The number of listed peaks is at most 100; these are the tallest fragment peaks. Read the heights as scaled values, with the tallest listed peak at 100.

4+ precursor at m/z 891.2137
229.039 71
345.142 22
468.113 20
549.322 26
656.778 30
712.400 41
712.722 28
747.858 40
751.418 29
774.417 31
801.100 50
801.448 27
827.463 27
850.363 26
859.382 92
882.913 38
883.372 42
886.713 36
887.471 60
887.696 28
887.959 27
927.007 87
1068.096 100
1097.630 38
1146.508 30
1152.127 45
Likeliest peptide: QESFTKEPASGPPAPGKPPHISSHPLLQDLAATR (0.60); something else (0.40)
Measured neutral mass: 3560.826 Da
Identified fragments: y7 774.417; y10 1097.630; y10^2+ 549.322; y17^2+ 927.007; y20^2+ 1068.096; y20^3+ 712.400; y22^2+ 1152.127; b3 345.142; precursor-H2O^4+ 886.713

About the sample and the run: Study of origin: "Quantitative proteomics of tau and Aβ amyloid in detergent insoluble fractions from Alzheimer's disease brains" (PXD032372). Sample organism: Homo sapiens. Recorded for this sample: material: frontal cortex; clinical group: Alzheimer's disease. Digested with trypsin. The measurements used Orbitrap Eclipse as the mass spectrometer and HCD for fragmentation.